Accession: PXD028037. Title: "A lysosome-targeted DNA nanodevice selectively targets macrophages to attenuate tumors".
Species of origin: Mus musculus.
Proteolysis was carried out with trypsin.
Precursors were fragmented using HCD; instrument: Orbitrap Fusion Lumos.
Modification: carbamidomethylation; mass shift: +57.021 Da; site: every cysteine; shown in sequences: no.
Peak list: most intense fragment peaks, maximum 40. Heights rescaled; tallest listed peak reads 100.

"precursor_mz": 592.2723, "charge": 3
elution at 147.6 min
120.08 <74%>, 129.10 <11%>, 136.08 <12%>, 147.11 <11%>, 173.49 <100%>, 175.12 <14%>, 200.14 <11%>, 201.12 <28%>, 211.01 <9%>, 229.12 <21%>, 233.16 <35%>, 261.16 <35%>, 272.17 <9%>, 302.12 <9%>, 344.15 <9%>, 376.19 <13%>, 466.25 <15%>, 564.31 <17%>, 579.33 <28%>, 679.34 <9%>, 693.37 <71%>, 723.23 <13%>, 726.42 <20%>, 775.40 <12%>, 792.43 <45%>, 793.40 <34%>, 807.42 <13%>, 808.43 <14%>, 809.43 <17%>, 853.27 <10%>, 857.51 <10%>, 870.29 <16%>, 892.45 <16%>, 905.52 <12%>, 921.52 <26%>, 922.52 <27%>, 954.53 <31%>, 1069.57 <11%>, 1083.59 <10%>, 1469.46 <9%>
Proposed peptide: WDM[Oxidation]CNFLVNLQYR [99%]
Modified residues: oxidation on M3
Elemental formula: C79H115N21O22S2
Mass error: -0.9 ppm
Matched intensity: 36%
Protein match: Lysosomal protective protein (Ctsa, P16675)
Protein positions: 353-365
Precursor neutral mass: 1773.795 Da
Order not shown by the fragments: W1-N5, Q11-Y12
Explained peaks: 120.08 -> F immonium, 693.37 -> y(5), 792.43 -> y(6), 579.33 -> y(4), 870.29 -> b(6), 466.25 -> y(3), 175.12 -> y(1), 723.23 -> b(5), 905.52 -> y(7), 136.08 -> Y immonium, 775.40 -> y(6)-NH3, 853.27 -> b(6)-NH3